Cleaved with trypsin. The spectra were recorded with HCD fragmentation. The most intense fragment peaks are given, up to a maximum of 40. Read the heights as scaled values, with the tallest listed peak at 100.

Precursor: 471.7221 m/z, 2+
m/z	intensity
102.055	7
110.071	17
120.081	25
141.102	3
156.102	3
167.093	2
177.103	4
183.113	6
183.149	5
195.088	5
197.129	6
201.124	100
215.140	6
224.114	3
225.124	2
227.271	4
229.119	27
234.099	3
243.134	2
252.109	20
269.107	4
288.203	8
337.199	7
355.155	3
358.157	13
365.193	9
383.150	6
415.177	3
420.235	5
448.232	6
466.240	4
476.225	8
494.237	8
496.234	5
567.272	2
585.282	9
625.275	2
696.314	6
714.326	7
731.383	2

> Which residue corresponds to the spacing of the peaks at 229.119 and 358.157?
That is a gap of 129.038, so it matches glutamate (E) (residue mass 129.043).

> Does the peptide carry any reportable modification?
No modifications to list.

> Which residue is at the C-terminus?
Alanine (A).

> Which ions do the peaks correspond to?
201.124  a2
229.119  b2
252.109  internal GGH
110.071  imm. H
358.157  b3
365.193  internal LGGH
102.055  imm. E
714.326  y7
383.150  internal GGHM
696.314  y7-H2O
215.140  internal LE-CO
195.088  internal GH
269.107  internal HM
415.177  y4
167.093  internal GH-CO
243.134  internal LE
225.124  internal LE-H2O

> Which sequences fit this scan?
1. DLELGGHMA: 0.98

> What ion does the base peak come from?
Identity of m/z 201.124: a2 - the first 2 residues (DL), charge 1+, minus CO.

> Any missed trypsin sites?
None were missed.

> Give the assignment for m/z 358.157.
Ion: b3. m/z: 358.157. Corresponds to the first 3 residues (DLE), charge 1+.

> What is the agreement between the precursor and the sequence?
Computed m/z 471.7211, giving +2.1 ppm error.